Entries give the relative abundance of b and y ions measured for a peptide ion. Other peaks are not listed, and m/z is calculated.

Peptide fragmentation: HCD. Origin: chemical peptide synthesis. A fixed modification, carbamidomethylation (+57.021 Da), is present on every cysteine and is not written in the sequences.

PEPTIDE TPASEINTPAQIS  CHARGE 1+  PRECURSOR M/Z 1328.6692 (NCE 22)
347.19 1 y3
357.18 1 b4
486.22 3 b5
515.28 33 y5
599.30 13 b6
616.33 16 y6
713.35 17 b7
730.37 16 y7
814.39 100 b8
843.46 8 y8
911.45 2 b9
972.50 2 y9
982.48 15 b10
1059.53 4 y10
1110.54 33 b11
1130.57 3 y11
1223.63 74 b12
1227.62 2 y12

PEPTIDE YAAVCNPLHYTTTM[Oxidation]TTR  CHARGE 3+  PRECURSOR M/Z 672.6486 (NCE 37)
175.12 10 y1
235.11 100 b2
276.17 7 y2
306.14 31 b3
377.21 10 y3
524.25 2 y4
564.26 19 y9^2
620.80 2 y10^2
625.30 3 y5
669.33 18 y11^2
726.35 12 y6
726.35 12 y12^2
806.37 11 y13^2
827.39 23 y7
855.90 7 y14^2
891.42 6 y15^2
990.46 30 y8
1127.52 23 y9
1240.60 3 y10
1337.65 7 y11

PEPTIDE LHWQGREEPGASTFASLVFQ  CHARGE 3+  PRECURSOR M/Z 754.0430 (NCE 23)
147.08 52 y1
251.15 8 b2
294.14 100 y2
393.21 5 y3
437.23 2 b3
506.30 1 y4
518.75 1 b8^2
565.29 1 b4
567.28 1 b9^2
593.33 1 y5
595.79 1 b10^2
622.31 1 b5
631.31 2 b11^2
664.37 1 y6
674.82 2 b12^2
725.35 5 b13^2
778.41 1 b6
798.88 7 b14^2
811.43 1 y7
834.40 19 b15^2
877.92 31 b16^2
907.45 1 b7
912.45 2 y17^2
934.46 29 b17^2
983.99 52 b18^2
1036.50 6 b8
1057.53 10 b19^2
1190.57 1 b10
1261.61 1 b11
1348.64 1 b12
1449.69 1 b13
1667.79 1 b15

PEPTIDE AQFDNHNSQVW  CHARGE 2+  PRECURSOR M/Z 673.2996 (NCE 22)
200.10 34 b2
205.10 74 y1
304.17 44 y2
347.17 7 b3
432.22 3 y3
457.69 2 b8^2
462.20 2 b4
521.72 80 b9^2
571.25 100 b10^2
573.75 4 y9^2
637.78 2 y10^2
713.30 4 b6
770.36 3 y6
827.34 5 b7
884.40 4 y7
914.38 12 b8
999.43 9 y8
1042.43 82 b9
1141.50 97 b10
1146.50 43 y9

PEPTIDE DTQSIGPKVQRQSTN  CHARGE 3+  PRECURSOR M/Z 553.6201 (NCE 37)
133.06 37 y1
217.08 34 b2
234.11 11 y2
321.14 1 y3
345.14 6 b3
432.17 9 b4
449.20 2 y4
463.75 2 b9^2
480.76 9 y8^2
529.29 36 y9^2
557.80 100 y10^2
605.30 17 y5
605.83 16 b11^2
614.34 34 y11^2
657.86 85 y12^2
713.38 56 b13^2
721.89 23 y13^2
733.36 45 y6
832.43 51 y7
960.52 13 y8
1057.57 12 y9
1114.60 24 y10
1227.68 3 y11

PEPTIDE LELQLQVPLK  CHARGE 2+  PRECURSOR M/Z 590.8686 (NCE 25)
147.11 34 y1
243.13 100 b2
260.20 7 y2
356.22 21 b3
357.25 64 y3
456.32 25 y4
469.81 51 y8^2
484.28 16 b4
584.38 28 y5
697.46 48 y6
725.42 11 b6
824.49 18 b7
825.52 41 y7
938.60 64 y8
1067.65 12 y9

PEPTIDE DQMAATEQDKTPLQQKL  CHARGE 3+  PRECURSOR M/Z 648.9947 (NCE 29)
132.10 25 y1
244.09 100 b2
260.20 27 y2
375.13 13 b3
388.26 6 y3
446.17 7 b4
516.31 5 y4
599.84 9 y10^2
664.36 5 y11^2
714.89 16 y12^2
726.45 22 y6
750.41 40 y13^2
785.93 46 y14^2
827.50 5 y7
851.45 50 y15^2
907.44 7 b16^2
1198.68 4 y10

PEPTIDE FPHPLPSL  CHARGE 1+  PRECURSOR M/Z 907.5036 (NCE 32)
316.19 100 y3
382.19 91 b3
429.27 20 y4
479.24 17 b4
526.32 27 y5
592.32 30 b5
663.38 59 y6
760.44 7 y7

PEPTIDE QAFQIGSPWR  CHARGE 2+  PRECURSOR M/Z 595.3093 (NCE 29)
175.12 7 y1
200.10 16 b2
347.17 25 b3
361.20 1 y2
422.23 1 y7^2
458.25 14 y3
475.23 6 b4
495.76 2 y8^2
545.28 12 y4
588.31 2 b5
602.30 100 y5
645.34 1 b6
715.39 53 y6
732.37 1 b7
843.45 29 y7
990.52 41 y8
1061.55 7 y9